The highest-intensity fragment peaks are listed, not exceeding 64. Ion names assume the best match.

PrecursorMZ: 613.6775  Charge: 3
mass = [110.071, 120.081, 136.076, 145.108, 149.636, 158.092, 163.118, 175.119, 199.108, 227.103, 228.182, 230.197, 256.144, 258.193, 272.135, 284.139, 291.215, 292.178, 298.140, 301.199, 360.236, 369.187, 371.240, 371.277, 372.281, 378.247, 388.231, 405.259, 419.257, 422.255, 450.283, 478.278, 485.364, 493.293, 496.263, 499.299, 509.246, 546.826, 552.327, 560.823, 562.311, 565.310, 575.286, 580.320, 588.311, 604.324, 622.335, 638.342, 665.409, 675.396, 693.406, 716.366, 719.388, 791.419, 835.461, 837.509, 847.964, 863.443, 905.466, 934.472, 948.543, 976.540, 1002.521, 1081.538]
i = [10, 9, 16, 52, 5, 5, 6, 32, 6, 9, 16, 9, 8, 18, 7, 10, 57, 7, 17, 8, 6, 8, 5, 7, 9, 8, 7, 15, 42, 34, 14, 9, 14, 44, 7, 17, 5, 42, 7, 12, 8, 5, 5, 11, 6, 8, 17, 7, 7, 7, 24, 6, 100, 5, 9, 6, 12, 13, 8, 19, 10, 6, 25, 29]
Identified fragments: 136.076 = Y immonium, 145.108 = whole tag, 199.108 = internal PE-CO, 227.103 = internal PE, 230.197 = a1, 256.144 = internal PW-CO, 258.193 = b1, 284.139 = internal PW, 291.215 = y1, 298.140 = internal PEA, 360.236 = internal SK[iTRAQ4plex], 419.257 = b5²⁺, 422.255 = y2, 450.283 = a3, 478.278 = b3, 493.293 = y3, 560.823 = b7²⁺, 565.310 = b4, 580.320 = internal GYSK[iTRAQ4plex], 604.324 = y4-H2O, 622.335 = y4, 719.388 = y5, 791.419 = y11²⁺, 837.509 = b5, 905.466 = y6, 1002.521 = y7
Ranked matches:
#1 [iTRAQ4plex]-LGYSK[iTRAQ4plex]PWPEAMK[iTRAQ4plex] (99%)
Mods: an iTRAQ 4-plex tag on the N-terminus, an iTRAQ 4-plex tag on K5 and an iTRAQ 4-plex tag on K12 | Elemental formula: C78[13C]9H135N18[15N]3O20S | Calculated mass: 1838.0126 Da | Mass error: -1.0 ppm | Explained intensity: 56% | Backbone bonds with an ion: 10 of 11 | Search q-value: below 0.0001 | Protein: Angiotensin-converting enzyme (Ace, P09470) | Residues whose order the peaks leave open: G2-Y3

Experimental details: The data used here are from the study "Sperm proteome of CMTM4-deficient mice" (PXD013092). Sample: Mus musculus. Sample details: material: sperm; itraq mix: Cmtm4 knockout and wild type. Enzyme used for proteolysis: trypsin. Mass spectrometer: Q Exactive.